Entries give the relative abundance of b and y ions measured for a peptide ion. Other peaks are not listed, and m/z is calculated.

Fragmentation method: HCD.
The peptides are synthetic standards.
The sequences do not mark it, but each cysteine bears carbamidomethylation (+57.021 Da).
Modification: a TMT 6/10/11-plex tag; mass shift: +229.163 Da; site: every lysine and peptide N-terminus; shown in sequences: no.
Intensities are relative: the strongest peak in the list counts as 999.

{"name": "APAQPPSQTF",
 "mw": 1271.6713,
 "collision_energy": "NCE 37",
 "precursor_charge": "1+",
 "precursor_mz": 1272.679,
 "peak_list": [
  {"peak_mz": 166.086, "I": 30, "label": "y1"},
  {"peak_mz": 267.134, "I": 30, "label": "y2"},
  {"peak_mz": 301.207, "I": 599, "label": "b1"},
  {"peak_mz": 395.193, "I": 20, "label": "y3"},
  {"peak_mz": 398.260, "I": 120, "label": "b2"},
  {"peak_mz": 469.297, "I": 400, "label": "b3"},
  {"peak_mz": 579.277, "I": 150, "label": "y5"},
  {"peak_mz": 597.356, "I": 569, "label": "b4"},
  {"peak_mz": 676.330, "I": 999, "label": "y6"},
  {"peak_mz": 694.409, "I": 20, "label": "b5"},
  {"peak_mz": 878.493, "I": 10, "label": "b7"}
]}

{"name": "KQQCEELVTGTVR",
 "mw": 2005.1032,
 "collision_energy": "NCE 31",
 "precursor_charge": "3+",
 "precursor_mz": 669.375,
 "peak_list": [
  {"peak_mz": 175.119, "I": 493, "label": "y1"},
  {"peak_mz": 274.187, "I": 27, "label": "y2"},
  {"peak_mz": 294.218, "I": 133, "label": "b1^2"},
  {"peak_mz": 358.247, "I": 173, "label": "b2^2"},
  {"peak_mz": 422.276, "I": 306, "label": "b3^2"},
  {"peak_mz": 432.257, "I": 40, "label": "y4"},
  {"peak_mz": 502.292, "I": 253, "label": "b4^2"},
  {"peak_mz": 533.304, "I": 280, "label": "y5"},
  {"peak_mz": 566.813, "I": 413, "label": "b5^2"},
  {"peak_mz": 587.428, "I": 40, "label": "b1"},
  {"peak_mz": 631.334, "I": 999, "label": "b6^2"},
  {"peak_mz": 632.373, "I": 306, "label": "y6"},
  {"peak_mz": 687.876, "I": 813, "label": "b7^2"},
  {"peak_mz": 737.410, "I": 866, "label": "b8^2"},
  {"peak_mz": 745.457, "I": 320, "label": "y7"},
  {"peak_mz": 787.934, "I": 320, "label": "b9^2"},
  {"peak_mz": 816.445, "I": 186, "label": "b10^2"},
  {"peak_mz": 866.969, "I": 426, "label": "b11^2"},
  {"peak_mz": 874.499, "I": 226, "label": "y8"},
  {"peak_mz": 1003.542, "I": 146, "label": "y9"},
  {"peak_mz": 1163.573, "I": 173, "label": "y10"},
  {"peak_mz": 1419.690, "I": 53, "label": "y12"}
]}

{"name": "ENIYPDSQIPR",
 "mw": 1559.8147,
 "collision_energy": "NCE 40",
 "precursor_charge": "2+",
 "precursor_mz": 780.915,
 "peak_list": [
  {"peak_mz": 175.119, "I": 180, "label": "y1"},
  {"peak_mz": 272.172, "I": 420, "label": "y2"},
  {"peak_mz": 359.213, "I": 380, "label": "b1"},
  {"peak_mz": 385.256, "I": 70, "label": "y3"},
  {"peak_mz": 473.256, "I": 639, "label": "b2"},
  {"peak_mz": 586.340, "I": 599, "label": "b3"},
  {"peak_mz": 600.346, "I": 999, "label": "y5"},
  {"peak_mz": 715.373, "I": 30, "label": "y6"},
  {"peak_mz": 749.403, "I": 589, "label": "b4"},
  {"peak_mz": 812.426, "I": 200, "label": "y7"},
  {"peak_mz": 961.483, "I": 160, "label": "b6"},
  {"peak_mz": 975.489, "I": 130, "label": "y8"},
  {"peak_mz": 1048.515, "I": 60, "label": "b7"},
  {"peak_mz": 1088.573, "I": 40, "label": "y9"},
  {"peak_mz": 1176.573, "I": 60, "label": "b8"},
  {"peak_mz": 1202.616, "I": 90, "label": "y10"}
]}

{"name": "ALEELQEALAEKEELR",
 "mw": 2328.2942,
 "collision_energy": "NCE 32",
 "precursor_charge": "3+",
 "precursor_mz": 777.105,
 "peak_list": [
  {"peak_mz": 175.119, "I": 290, "label": "y1"},
  {"peak_mz": 288.203, "I": 709, "label": "y2"},
  {"peak_mz": 301.207, "I": 217, "label": "b1"},
  {"peak_mz": 414.291, "I": 130, "label": "b2"},
  {"peak_mz": 417.246, "I": 174, "label": "y3"},
  {"peak_mz": 452.277, "I": 319, "label": "y5^2"},
  {"peak_mz": 516.798, "I": 58, "label": "y6^2"},
  {"peak_mz": 543.334, "I": 217, "label": "b3"},
  {"peak_mz": 546.288, "I": 58, "label": "y4"},
  {"peak_mz": 552.317, "I": 130, "label": "y7^2"},
  {"peak_mz": 608.859, "I": 101, "label": "y8^2"},
  {"peak_mz": 644.377, "I": 507, "label": "y9^2"},
  {"peak_mz": 672.377, "I": 449, "label": "b4"},
  {"peak_mz": 708.898, "I": 72, "label": "y10^2"},
  {"peak_mz": 772.928, "I": 87, "label": "y11^2"},
  {"peak_mz": 785.461, "I": 319, "label": "b5"},
  {"peak_mz": 829.470, "I": 304, "label": "y12^2"},
  {"peak_mz": 892.514, "I": 130, "label": "b12^2"},
  {"peak_mz": 893.991, "I": 174, "label": "y13^2"},
  {"peak_mz": 903.546, "I": 43, "label": "y5"},
  {"peak_mz": 913.519, "I": 145, "label": "b6"},
  {"peak_mz": 957.035, "I": 261, "label": "b13^2"},
  {"peak_mz": 958.512, "I": 261, "label": "y14^2"},
  {"peak_mz": 1015.054, "I": 304, "label": "y15^2"},
  {"peak_mz": 1021.557, "I": 999, "label": "b14^2"},
  {"peak_mz": 1032.589, "I": 101, "label": "y6"},
  {"peak_mz": 1042.562, "I": 246, "label": "b7"},
  {"peak_mz": 1078.099, "I": 507, "label": "b15^2"},
  {"peak_mz": 1103.626, "I": 203, "label": "y7"},
  {"peak_mz": 1113.599, "I": 188, "label": "b8"},
  {"peak_mz": 1216.710, "I": 101, "label": "y8"},
  {"peak_mz": 1226.683, "I": 72, "label": "b9"},
  {"peak_mz": 1287.747, "I": 58, "label": "y9"},
  {"peak_mz": 1297.720, "I": 43, "label": "b10"},
  {"peak_mz": 1416.790, "I": 43, "label": "y10"},
  {"peak_mz": 1426.763, "I": 58, "label": "b11"},
  {"peak_mz": 1544.848, "I": 29, "label": "y11"}
]}

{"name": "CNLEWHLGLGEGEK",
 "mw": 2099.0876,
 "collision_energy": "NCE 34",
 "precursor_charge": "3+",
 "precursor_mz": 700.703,
 "peak_list": [
  {"peak_mz": 376.276, "I": 430, "label": "y1"},
  {"peak_mz": 390.201, "I": 50, "label": "b1"},
  {"peak_mz": 431.248, "I": 20, "label": "y6^2"},
  {"peak_mz": 504.244, "I": 80, "label": "b2"},
  {"peak_mz": 505.318, "I": 60, "label": "y2"},
  {"peak_mz": 516.300, "I": 30, "label": "y8^2"},
  {"peak_mz": 535.258, "I": 999, "label": "b6^2"},
  {"peak_mz": 562.340, "I": 400, "label": "y3"},
  {"peak_mz": 584.830, "I": 170, "label": "y9^2"},
  {"peak_mz": 591.800, "I": 260, "label": "b7^2"},
  {"peak_mz": 617.328, "I": 140, "label": "b3"},
  {"peak_mz": 620.311, "I": 519, "label": "b8^2"},
  {"peak_mz": 676.853, "I": 120, "label": "b9^2"},
  {"peak_mz": 677.869, "I": 90, "label": "y10^2"},
  {"peak_mz": 705.364, "I": 100, "label": "b10^2"},
  {"peak_mz": 742.391, "I": 20, "label": "y11^2"},
  {"peak_mz": 746.370, "I": 889, "label": "b4"},
  {"peak_mz": 748.404, "I": 709, "label": "y5"},
  {"peak_mz": 769.885, "I": 70, "label": "b11^2"},
  {"peak_mz": 798.396, "I": 30, "label": "b12^2"},
  {"peak_mz": 861.488, "I": 160, "label": "y6"},
  {"peak_mz": 862.917, "I": 20, "label": "b13^2"},
  {"peak_mz": 918.509, "I": 769, "label": "y7"},
  {"peak_mz": 932.450, "I": 649, "label": "b5"},
  {"peak_mz": 1031.593, "I": 270, "label": "y8"},
  {"peak_mz": 1069.509, "I": 60, "label": "b6"}
]}

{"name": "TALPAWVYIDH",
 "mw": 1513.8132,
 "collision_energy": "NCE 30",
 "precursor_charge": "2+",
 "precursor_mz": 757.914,
 "peak_list": [
  {"peak_mz": 156.077, "I": 999, "label": "y1"},
  {"peak_mz": 271.104, "I": 819, "label": "y2"},
  {"peak_mz": 384.188, "I": 320, "label": "y3"},
  {"peak_mz": 402.255, "I": 170, "label": "b2"},
  {"peak_mz": 515.339, "I": 669, "label": "b3"},
  {"peak_mz": 547.251, "I": 400, "label": "y4"},
  {"peak_mz": 646.320, "I": 140, "label": "y5"},
  {"peak_mz": 683.429, "I": 629, "label": "b5"},
  {"peak_mz": 869.508, "I": 470, "label": "b6"},
  {"peak_mz": 968.577, "I": 579, "label": "b7"},
  {"peak_mz": 1131.640, "I": 609, "label": "b8"},
  {"peak_mz": 1244.724, "I": 340, "label": "b9"},
  {"peak_mz": 1359.751, "I": 350, "label": "b10"}
]}

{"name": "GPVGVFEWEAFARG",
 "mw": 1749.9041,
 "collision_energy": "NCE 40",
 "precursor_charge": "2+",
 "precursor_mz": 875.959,
 "peak_list": [
  {"peak_mz": 232.140, "I": 160, "label": "y2"},
  {"peak_mz": 287.192, "I": 709, "label": "b1"},
  {"peak_mz": 450.246, "I": 170, "label": "y4"},
  {"peak_mz": 483.313, "I": 230, "label": "b3"},
  {"peak_mz": 521.283, "I": 699, "label": "y5"},
  {"peak_mz": 540.334, "I": 619, "label": "b4"},
  {"peak_mz": 639.403, "I": 979, "label": "b5"},
  {"peak_mz": 650.326, "I": 160, "label": "y6"},
  {"peak_mz": 786.471, "I": 559, "label": "b6"},
  {"peak_mz": 836.405, "I": 599, "label": "y7"},
  {"peak_mz": 915.514, "I": 999, "label": "b7"},
  {"peak_mz": 965.448, "I": 210, "label": "y8"},
  {"peak_mz": 1101.593, "I": 390, "label": "b8"},
  {"peak_mz": 1112.516, "I": 390, "label": "y9"},
  {"peak_mz": 1230.636, "I": 170, "label": "b9"},
  {"peak_mz": 1268.606, "I": 290, "label": "y11"}
]}

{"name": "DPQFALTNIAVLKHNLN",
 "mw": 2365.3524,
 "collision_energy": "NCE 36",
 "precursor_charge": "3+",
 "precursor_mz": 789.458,
 "peak_list": [
  {"peak_mz": 133.061, "I": 10, "label": "y1"},
  {"peak_mz": 345.197, "I": 549, "label": "b1"},
  {"peak_mz": 360.188, "I": 50, "label": "y3"},
  {"peak_mz": 427.756, "I": 30, "label": "y5^2"},
  {"peak_mz": 442.250, "I": 30, "label": "b2"},
  {"peak_mz": 484.298, "I": 50, "label": "y6^2"},
  {"peak_mz": 497.247, "I": 260, "label": "y4"},
  {"peak_mz": 533.832, "I": 40, "label": "y7^2"},
  {"peak_mz": 569.351, "I": 60, "label": "y8^2"},
  {"peak_mz": 570.308, "I": 559, "label": "b3"},
  {"peak_mz": 625.893, "I": 30, "label": "y9^2"},
  {"peak_mz": 682.914, "I": 20, "label": "y10^2"},
  {"peak_mz": 717.377, "I": 450, "label": "b4"},
  {"peak_mz": 733.438, "I": 20, "label": "y11^2"},
  {"peak_mz": 788.414, "I": 939, "label": "b5"},
  {"peak_mz": 789.980, "I": 999, "label": "y12^2"},
  {"peak_mz": 854.505, "I": 280, "label": "y5"},
  {"peak_mz": 901.498, "I": 330, "label": "b6"},
  {"peak_mz": 935.564, "I": 170, "label": "b13^2"},
  {"peak_mz": 967.589, "I": 250, "label": "y6"},
  {"peak_mz": 1002.546, "I": 120, "label": "b7"},
  {"peak_mz": 1004.093, "I": 40, "label": "b14^2"},
  {"peak_mz": 1011.589, "I": 20, "label": "y16^2"},
  {"peak_mz": 1066.657, "I": 170, "label": "y7"},
  {"peak_mz": 1116.589, "I": 260, "label": "b8"},
  {"peak_mz": 1137.694, "I": 240, "label": "y8"},
  {"peak_mz": 1229.673, "I": 50, "label": "b9"},
  {"peak_mz": 1250.778, "I": 30, "label": "y9"},
  {"peak_mz": 1300.710, "I": 50, "label": "b10"},
  {"peak_mz": 1364.821, "I": 20, "label": "y10"},
  {"peak_mz": 1465.869, "I": 10, "label": "y11"}
]}

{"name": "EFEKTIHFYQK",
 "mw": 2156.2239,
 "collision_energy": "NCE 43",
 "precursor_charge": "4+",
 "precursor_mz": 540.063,
 "peak_list": [
  {"peak_mz": 359.213, "I": 130, "label": "b1"},
  {"peak_mz": 376.276, "I": 549, "label": "y1"},
  {"peak_mz": 448.596, "I": 30, "label": "b7^3"},
  {"peak_mz": 496.794, "I": 400, "label": "b4^2"},
  {"peak_mz": 504.334, "I": 430, "label": "y2"},
  {"peak_mz": 506.281, "I": 90, "label": "b2"},
  {"peak_mz": 547.318, "I": 999, "label": "b5^2"},
  {"peak_mz": 603.860, "I": 659, "label": "b6^2"},
  {"peak_mz": 635.324, "I": 70, "label": "b3"},
  {"peak_mz": 667.398, "I": 360, "label": "y3"},
  {"peak_mz": 672.390, "I": 140, "label": "b7^2"},
  {"peak_mz": 814.466, "I": 120, "label": "y4"},
  {"peak_mz": 951.525, "I": 10, "label": "y5"},
  {"peak_mz": 1093.629, "I": 10, "label": "b5"}
]}

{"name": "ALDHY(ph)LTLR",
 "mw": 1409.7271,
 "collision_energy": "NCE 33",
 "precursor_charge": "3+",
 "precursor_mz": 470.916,
 "peak_list": [
  {"peak_mz": 175.119, "I": 310, "label": "y1"},
  {"peak_mz": 288.203, "I": 80, "label": "y2"},
  {"peak_mz": 301.207, "I": 100, "label": "b1"},
  {"peak_mz": 333.692, "I": 619, "label": "b4^2"},
  {"peak_mz": 389.251, "I": 240, "label": "y3"},
  {"peak_mz": 414.291, "I": 90, "label": "b2"},
  {"peak_mz": 441.715, "I": 320, "label": "y6^2"},
  {"peak_mz": 455.207, "I": 450, "label": "b5^2"},
  {"peak_mz": 499.229, "I": 60, "label": "y7^2"},
  {"peak_mz": 502.335, "I": 509, "label": "y4"},
  {"peak_mz": 511.749, "I": 120, "label": "b6^2"},
  {"peak_mz": 529.318, "I": 999, "label": "b3"},
  {"peak_mz": 555.771, "I": 30, "label": "y8^2"},
  {"peak_mz": 562.273, "I": 70, "label": "b7^2"},
  {"peak_mz": 666.377, "I": 130, "label": "b4"},
  {"peak_mz": 745.364, "I": 470, "label": "y5"}
]}

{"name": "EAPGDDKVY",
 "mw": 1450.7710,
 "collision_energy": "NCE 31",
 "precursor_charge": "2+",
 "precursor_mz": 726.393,
 "peak_list": [
  {"peak_mz": 182.081, "I": 10, "label": "y1"},
  {"peak_mz": 359.213, "I": 949, "label": "b1"},
  {"peak_mz": 430.250, "I": 999, "label": "b2"},
  {"peak_mz": 511.771, "I": 70, "label": "y7^2"},
  {"peak_mz": 527.303, "I": 30, "label": "b3"},
  {"peak_mz": 547.290, "I": 40, "label": "y8^2"},
  {"peak_mz": 584.324, "I": 30, "label": "b4"},
  {"peak_mz": 586.322, "I": 430, "label": "b7^2"},
  {"peak_mz": 635.856, "I": 599, "label": "b8^2"},
  {"peak_mz": 638.407, "I": 809, "label": "y3"},
  {"peak_mz": 699.351, "I": 549, "label": "b5"},
  {"peak_mz": 753.434, "I": 509, "label": "y4"},
  {"peak_mz": 814.378, "I": 559, "label": "b6"},
  {"peak_mz": 868.461, "I": 60, "label": "y5"},
  {"peak_mz": 925.483, "I": 90, "label": "y6"},
  {"peak_mz": 1022.536, "I": 689, "label": "y7"},
  {"peak_mz": 1093.573, "I": 310, "label": "y8"}
]}

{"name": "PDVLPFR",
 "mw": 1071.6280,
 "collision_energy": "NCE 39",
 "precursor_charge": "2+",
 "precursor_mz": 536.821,
 "peak_list": [
  {"peak_mz": 175.119, "I": 749, "label": "y1"},
  {"peak_mz": 322.187, "I": 20, "label": "y2"},
  {"peak_mz": 419.240, "I": 300, "label": "y3"},
  {"peak_mz": 442.250, "I": 999, "label": "b2"},
  {"peak_mz": 532.324, "I": 90, "label": "y4"},
  {"peak_mz": 541.318, "I": 809, "label": "b3"},
  {"peak_mz": 631.393, "I": 819, "label": "y5"},
  {"peak_mz": 654.402, "I": 719, "label": "b4"},
  {"peak_mz": 746.420, "I": 90, "label": "y6"},
  {"peak_mz": 751.455, "I": 50, "label": "b5"}
]}

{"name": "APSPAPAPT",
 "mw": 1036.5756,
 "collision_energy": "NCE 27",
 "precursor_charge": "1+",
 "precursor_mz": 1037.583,
 "peak_list": [
  {"peak_mz": 217.118, "I": 100, "label": "y2"},
  {"peak_mz": 301.207, "I": 200, "label": "b1"},
  {"peak_mz": 385.208, "I": 210, "label": "y4"},
  {"peak_mz": 398.260, "I": 30, "label": "b2"},
  {"peak_mz": 456.245, "I": 10, "label": "y5"},
  {"peak_mz": 485.292, "I": 330, "label": "b3"},
  {"peak_mz": 553.298, "I": 300, "label": "y6"},
  {"peak_mz": 582.345, "I": 10, "label": "b4"},
  {"peak_mz": 640.330, "I": 40, "label": "y7"},
  {"peak_mz": 653.382, "I": 999, "label": "b5"},
  {"peak_mz": 737.383, "I": 959, "label": "y8"},
  {"peak_mz": 750.435, "I": 40, "label": "b6"},
  {"peak_mz": 821.472, "I": 709, "label": "b7"},
  {"peak_mz": 918.525, "I": 40, "label": "b8"}
]}